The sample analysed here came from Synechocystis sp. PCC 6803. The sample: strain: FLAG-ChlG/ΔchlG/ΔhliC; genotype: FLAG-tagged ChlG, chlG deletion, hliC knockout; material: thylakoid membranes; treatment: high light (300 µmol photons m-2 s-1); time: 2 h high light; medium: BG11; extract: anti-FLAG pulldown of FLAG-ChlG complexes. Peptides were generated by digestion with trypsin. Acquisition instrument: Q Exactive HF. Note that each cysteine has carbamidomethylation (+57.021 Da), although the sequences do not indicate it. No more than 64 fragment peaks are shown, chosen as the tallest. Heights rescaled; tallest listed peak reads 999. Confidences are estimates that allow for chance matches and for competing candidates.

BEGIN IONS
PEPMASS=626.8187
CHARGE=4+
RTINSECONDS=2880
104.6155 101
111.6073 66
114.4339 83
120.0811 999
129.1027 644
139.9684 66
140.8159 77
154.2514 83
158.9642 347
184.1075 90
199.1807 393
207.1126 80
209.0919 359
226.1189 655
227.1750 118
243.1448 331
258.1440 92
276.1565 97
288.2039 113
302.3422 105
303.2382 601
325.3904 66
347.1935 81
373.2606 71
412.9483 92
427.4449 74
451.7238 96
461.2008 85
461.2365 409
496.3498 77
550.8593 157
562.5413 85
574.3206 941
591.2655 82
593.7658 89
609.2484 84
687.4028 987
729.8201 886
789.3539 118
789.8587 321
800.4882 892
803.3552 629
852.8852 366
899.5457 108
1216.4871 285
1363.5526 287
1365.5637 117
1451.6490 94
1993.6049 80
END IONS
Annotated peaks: y_2 +EK at 276.1565, y_3 +A at 347.1935, y_4 +N at 461.2365, y_5 +I at 574.3206, y_6 +I at 687.4028, y_7 +I at 800.4882, y_8 +V at 899.5457, b_2 +NK at 243.1448, b_13++ at 729.8201, b_14++ +F at 803.3552, b_15++ +V at 852.8852, y_1-H2O at 129.1027, y_2-H2O at 258.1440, b_2-NH3 at 226.1189, int. II-CO at 199.1807, int. II at 227.1750, imm. F at 120.0811
Top hit: NKPTFTPHM(ox)DTGDFVIIINAEK - strong
Modifications: oxidation on M9; Explained intensity: 66%; Bonds covered: 9 of 21; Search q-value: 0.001; Protein match: Large ribosomal subunit protein uL13 (rplM, P73294); Taxon: Synechocystis sp.; Neutral mass: 2503.246 Da